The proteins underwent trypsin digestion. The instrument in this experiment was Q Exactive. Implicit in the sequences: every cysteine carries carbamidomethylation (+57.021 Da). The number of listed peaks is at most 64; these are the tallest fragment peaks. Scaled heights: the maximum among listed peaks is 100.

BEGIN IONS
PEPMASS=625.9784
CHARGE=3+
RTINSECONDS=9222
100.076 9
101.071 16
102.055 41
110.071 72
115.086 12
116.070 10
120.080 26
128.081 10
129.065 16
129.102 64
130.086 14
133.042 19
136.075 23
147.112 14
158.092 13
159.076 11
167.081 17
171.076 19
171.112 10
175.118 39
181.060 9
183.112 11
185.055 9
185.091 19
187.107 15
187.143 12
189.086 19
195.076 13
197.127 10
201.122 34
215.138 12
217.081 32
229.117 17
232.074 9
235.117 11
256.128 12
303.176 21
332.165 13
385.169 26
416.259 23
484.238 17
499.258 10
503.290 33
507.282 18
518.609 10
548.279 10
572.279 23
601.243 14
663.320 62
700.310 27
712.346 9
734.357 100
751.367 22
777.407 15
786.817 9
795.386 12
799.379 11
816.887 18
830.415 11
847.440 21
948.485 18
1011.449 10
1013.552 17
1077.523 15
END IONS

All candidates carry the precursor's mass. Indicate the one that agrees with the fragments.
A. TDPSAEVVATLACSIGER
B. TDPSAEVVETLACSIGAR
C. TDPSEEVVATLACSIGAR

B fits best. Matches among the b and y ions: 7 for A, 15 for B and 11 for C.

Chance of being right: 99%
What each peak is: y(7)+ = 734.357; y(6)+ = 663.320; imm. E = 102.055; y(1)+ = 175.118; y(5)+ = 503.290; b(2)+ = 217.081; b(7)+ = 700.310; int PSAE = 385.169; y(4)+ = 416.259; y(3)+ = 303.176; y(8)+ = 847.440; a(2)+ = 189.086; imm. C(cam) = 133.042; y(9)+ = 948.485; int PSAEV = 484.238; y(10)+ = 1077.523; b(6)+ = 601.243; y(6)++ = 332.165; y(1)-NH3+ = 158.092; int PSA = 256.128; b(8)+ = 799.379; y(16)++ = 830.415; b(10)-H2O+ = 1011.449